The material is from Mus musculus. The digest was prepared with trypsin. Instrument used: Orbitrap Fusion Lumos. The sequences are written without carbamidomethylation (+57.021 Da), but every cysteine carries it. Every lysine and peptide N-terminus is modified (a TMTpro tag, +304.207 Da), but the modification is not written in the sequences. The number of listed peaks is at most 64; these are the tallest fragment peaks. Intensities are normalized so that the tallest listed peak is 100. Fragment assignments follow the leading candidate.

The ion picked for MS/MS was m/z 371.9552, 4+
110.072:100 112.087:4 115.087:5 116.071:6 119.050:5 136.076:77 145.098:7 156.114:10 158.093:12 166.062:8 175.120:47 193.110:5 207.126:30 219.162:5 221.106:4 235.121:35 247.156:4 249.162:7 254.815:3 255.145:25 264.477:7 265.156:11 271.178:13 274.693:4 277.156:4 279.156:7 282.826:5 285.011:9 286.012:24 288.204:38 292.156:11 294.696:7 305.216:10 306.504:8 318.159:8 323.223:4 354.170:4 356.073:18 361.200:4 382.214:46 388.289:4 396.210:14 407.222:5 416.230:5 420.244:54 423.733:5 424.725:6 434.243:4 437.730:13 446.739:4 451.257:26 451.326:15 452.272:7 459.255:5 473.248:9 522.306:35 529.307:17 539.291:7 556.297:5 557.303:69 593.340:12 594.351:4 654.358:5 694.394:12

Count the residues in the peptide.
Peptide length = 10 residues.

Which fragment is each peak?
110.072 [Imm-H]; 112.087 [Imm-R-NH3]; 136.076 [Imm-Y]; 158.093 [y1-NH3]; 175.120 [y1]; 207.126 [internal HP-CO]; 235.121 [internal HP]; 249.162 [internal YL-CO]; 264.477 [b4+++]; 271.178 [y2-NH3]; 277.156 [internal YL]; 279.156 [b2++]; 288.204 [y2]; 305.216 [intact tag]; 396.210 [b4++]; 407.222 [y7-H2O++]; 416.230 [y7++]; 420.244 [b1]; 434.243 [y3-NH3]; 437.730 [b5-H2O++]; 446.739 [b5++]; 473.248 [b6-H2O++]; 522.306 [y4]; 529.307 [a2]; 539.291 [b2-H2O]; 557.303 [b2]; 593.340 [y5]; 654.358 [b3]; 694.394 [y6]

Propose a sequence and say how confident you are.
DHPHTAAYLR
Probability correct: 0.99

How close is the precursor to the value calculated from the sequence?
Error +4.1 ppm vs. calculated m/z 371.9537.